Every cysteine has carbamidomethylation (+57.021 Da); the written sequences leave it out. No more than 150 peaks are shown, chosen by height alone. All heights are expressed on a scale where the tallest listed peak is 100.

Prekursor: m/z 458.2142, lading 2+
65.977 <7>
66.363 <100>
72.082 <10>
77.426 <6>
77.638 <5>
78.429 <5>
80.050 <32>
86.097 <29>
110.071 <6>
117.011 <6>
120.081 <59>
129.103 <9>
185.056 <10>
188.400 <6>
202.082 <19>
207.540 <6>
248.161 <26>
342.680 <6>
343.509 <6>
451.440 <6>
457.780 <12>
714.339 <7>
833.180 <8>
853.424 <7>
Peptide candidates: {"SNFGFDTK": "fairly high, 90%"}
Monoisotopic mass: 914.4134 Da; Mass error: +0.5 ppm; Cleavages seen: 2 of 7; Source protein: Uncharacterized protein (NVIE_005330, A0A060HDC1); Location: 264-271; Measured neutral mass: 914.414 Da; Stretches of unproven order: S1-N2, F3-D6, T7-K8
Marked peaks: [(120.081, "imm. F"), (129.103, "y1-H2O"), (185.056, "b2-NH3"), (202.082, "b2"), (248.161, "y2"), (714.339, "y6")]

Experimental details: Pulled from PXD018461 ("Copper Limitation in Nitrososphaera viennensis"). Origin (species): Nitrososphaera viennensis EN76. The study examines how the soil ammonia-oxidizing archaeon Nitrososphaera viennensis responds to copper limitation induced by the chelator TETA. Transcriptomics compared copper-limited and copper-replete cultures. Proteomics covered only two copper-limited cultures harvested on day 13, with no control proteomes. Recorded for this sample: strain: EN76; material: cells; treatment: copper limitation (TETA chelator); time: 13 days; extract: TRIzol protein extract. The protease here was trypsin. The data come from Q Exactive Plus. Multiply charged fragments may be listed at their singly charged m/z, since the data were charge-deconvoluted.